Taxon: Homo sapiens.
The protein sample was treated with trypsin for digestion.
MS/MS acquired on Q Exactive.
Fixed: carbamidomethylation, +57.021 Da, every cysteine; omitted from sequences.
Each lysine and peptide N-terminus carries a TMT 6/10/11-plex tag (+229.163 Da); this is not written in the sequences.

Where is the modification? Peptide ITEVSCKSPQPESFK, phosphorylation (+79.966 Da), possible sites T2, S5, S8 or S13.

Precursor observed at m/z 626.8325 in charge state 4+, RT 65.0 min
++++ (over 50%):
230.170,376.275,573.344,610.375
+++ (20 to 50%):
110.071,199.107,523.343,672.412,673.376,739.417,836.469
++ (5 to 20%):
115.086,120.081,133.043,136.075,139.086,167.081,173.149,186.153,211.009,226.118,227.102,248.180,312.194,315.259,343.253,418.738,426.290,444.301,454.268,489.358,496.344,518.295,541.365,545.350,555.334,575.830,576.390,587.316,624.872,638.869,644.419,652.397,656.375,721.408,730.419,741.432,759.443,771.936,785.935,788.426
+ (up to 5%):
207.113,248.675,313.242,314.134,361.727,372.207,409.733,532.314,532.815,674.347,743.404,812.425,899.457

Fits S8, not S5: b7++ at 638.869 and b5 at 759.443. The observation of y3 at 610.375, y4 at 739.417 and y5 at 836.469 is consistent with S8 and inconsistent with S13. For b2 at 444.301, b3 at 573.344 and b4 at 672.412, S8 gives a match and placement on T2 gives none. The location is S8: ITEVSCKS(ph)PQPESFK.

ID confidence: 0.99
Assigned peaks: 376.275 [y1]; 523.343 [y2]; 610.375 [y3]; 739.417 [y4]; 836.469 [y5]; 418.738 [y5++]; 343.253 [b1]; 444.301 [b2]; 573.344 [b3]; 672.412 [b4]; 759.443 [b5]; 638.869 [b7++]; 721.408 [y4-H2O]; 409.733 [y5-H2O++]; 426.290 [b2-H2O]; 555.334 [b3-H2O]; 741.432 [b5-H2O]; 673.376 [b8-H3PO4++]; 785.935 [b10-H3PO4++]; 315.259 [a1]; 545.350 [a3]; 644.419 [a4]; 199.107 [PE-CO internal]; 226.118 [PQ internal]; 227.102 [PE internal]; 314.134 [PES internal]; 518.295 [CK internal]; 120.081 [imm. F]; 133.043 [imm. C(cam)]; 230.170 [cleaved tag]